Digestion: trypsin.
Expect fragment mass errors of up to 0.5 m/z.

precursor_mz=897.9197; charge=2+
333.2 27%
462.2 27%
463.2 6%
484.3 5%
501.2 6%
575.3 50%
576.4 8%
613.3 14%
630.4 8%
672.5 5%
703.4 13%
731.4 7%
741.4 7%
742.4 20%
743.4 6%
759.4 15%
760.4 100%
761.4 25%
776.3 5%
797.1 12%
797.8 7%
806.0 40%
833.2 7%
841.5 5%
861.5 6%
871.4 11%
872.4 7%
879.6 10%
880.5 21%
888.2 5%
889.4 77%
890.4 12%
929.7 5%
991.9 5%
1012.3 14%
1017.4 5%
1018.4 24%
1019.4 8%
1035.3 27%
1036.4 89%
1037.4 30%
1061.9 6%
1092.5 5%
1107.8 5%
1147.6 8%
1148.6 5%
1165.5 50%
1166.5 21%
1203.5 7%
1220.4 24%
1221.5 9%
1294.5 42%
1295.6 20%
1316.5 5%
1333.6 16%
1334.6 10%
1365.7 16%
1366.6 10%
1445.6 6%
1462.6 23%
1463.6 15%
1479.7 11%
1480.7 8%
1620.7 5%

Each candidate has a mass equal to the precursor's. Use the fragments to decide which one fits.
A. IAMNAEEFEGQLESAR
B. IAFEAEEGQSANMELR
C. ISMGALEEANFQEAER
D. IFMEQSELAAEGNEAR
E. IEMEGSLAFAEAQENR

Choice A (IAMNAEEFEGQLESAR). Matched b and y ions per candidate: 22 for A, 5 for B, 5 for C, 2 for D and 5 for E.

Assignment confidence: very high, 99%
Peak annotations:
760.4  y_7
1036.4  y_9
889.4  y_8
575.3  y_5
1165.5  y_10
1294.5  y_11
806.0  y_14^2
1037.4  y_9 13C
462.2  y_4
333.2  y_3
1035.3  b_9
761.4  y_7 13C
1018.4  b_9-NH3
1220.4  b_11
1462.6  b_13
1166.5  y_10 13C
1295.6  y_11 13C
742.4  y_7-H2O or b_7-NH3
1333.6  b_12
1365.7  y_12
759.4  b_7
1463.6  b_13 13C
613.3  b_6-NH3
703.4  y_6
890.4  y_8 13C
871.4  y_8-H2O
1479.7  y_13
1334.6  b_12 13C
1366.6  y_12 13C
1221.5  b_11 13C
630.4  b_6
1480.7  y_13 13C
576.4  y_5 13C
1147.6  y_10-H2O
1203.5  b_11-NH3
741.4  b_7-H2O
501.2  b_5
463.2  y_4 13C
1445.6  b_13-NH3
888.2  b_8-H2O
484.3  b_5-NH3
1316.5  b_12-NH3
841.5  y_15^2
1092.5  b_10
1620.7  b_15
1017.4  b_9-H2O